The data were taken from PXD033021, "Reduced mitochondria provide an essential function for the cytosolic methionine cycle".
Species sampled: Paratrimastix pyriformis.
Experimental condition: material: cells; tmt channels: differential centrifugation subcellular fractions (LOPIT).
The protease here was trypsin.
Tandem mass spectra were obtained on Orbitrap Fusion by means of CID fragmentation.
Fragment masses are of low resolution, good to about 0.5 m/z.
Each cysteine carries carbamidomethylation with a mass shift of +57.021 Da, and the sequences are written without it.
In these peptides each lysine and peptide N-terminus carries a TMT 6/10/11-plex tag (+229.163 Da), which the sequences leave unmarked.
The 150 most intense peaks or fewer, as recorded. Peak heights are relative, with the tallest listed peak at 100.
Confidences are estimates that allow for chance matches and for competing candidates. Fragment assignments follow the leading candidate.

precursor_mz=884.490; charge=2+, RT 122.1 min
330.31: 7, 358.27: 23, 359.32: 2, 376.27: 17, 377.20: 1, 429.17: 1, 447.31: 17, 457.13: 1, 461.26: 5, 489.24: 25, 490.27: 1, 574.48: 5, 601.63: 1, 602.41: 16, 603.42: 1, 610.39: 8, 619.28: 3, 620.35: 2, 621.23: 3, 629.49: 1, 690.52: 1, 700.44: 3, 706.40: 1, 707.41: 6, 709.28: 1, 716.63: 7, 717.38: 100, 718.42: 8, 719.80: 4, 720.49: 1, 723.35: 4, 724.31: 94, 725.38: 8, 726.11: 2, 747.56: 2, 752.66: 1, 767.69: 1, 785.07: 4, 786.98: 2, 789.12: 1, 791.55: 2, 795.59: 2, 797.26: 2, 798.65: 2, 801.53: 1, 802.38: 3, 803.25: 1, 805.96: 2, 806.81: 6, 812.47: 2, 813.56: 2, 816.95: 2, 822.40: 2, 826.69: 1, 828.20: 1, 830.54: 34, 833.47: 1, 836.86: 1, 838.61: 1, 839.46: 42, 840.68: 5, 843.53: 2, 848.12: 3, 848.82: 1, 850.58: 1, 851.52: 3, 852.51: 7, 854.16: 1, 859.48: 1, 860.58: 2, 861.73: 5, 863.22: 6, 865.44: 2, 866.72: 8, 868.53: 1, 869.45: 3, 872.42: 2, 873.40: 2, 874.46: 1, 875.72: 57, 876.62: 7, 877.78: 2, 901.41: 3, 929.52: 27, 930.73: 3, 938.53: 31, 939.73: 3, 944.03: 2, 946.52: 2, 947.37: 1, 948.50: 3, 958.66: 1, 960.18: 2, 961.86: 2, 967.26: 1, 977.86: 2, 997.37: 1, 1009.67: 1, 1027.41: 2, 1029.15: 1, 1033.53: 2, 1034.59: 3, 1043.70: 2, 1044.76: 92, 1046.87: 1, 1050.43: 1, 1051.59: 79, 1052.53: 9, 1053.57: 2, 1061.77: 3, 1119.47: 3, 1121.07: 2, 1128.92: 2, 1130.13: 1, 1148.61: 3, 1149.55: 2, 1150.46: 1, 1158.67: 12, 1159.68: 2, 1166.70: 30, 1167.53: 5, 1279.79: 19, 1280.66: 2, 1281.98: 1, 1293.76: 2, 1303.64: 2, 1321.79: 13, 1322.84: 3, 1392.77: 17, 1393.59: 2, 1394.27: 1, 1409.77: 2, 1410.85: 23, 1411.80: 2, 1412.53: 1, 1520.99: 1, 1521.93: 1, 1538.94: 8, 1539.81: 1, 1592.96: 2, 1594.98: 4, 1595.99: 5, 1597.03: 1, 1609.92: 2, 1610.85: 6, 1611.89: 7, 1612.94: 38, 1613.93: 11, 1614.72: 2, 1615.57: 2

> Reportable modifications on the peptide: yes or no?
Negative.

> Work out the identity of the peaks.
y1 = 376.27, y2 = 447.31, y3 = 610.39, y4 = 724.31, y5 = 839.46, y6 = 938.53, y7 = 1051.59, y8 = 1166.70, y9 = 1279.79, y10 = 1410.85, b1 = 358.27, b2 = 489.24, b3 = 602.41, b4 = 717.38, b5 = 830.54, b6 = 929.52, b7 = 1044.76, b8 = 1158.67, b9 = 1321.79, b10 = 1392.77, y4-NH3 = 707.41, y5-NH3 = 822.40, y7-H2O = 1033.53, y7-NH3 = 1034.59, y8-H2O = 1148.61, b4-NH3 = 700.44, b5-NH3 = 813.56, a1 = 330.31, a2 = 461.26, a3 = 574.48, precursor-H2O++ = 875.72, y1 isotope = 377.20, b2 isotope = 490.27, b3 isotope = 603.42, b4 isotope = 718.42, y4 isotope = 725.38, y7 isotope = 1052.53, b8 isotope = 1159.68, y8 isotope = 1167.53, y9 isotope = 1280.66, b9 isotope = 1322.84, b10 isotope = 1393.59, y10 isotope = 1411.80

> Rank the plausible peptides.
QMLDLVDNYAK
Match confidence: very strong
Alternative assignments: none found

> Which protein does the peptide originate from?
26S proteasome non-ATPase regulatory subunit 14 (PAPYR_7164, A0ABQ8UG51), residues 422 to 432.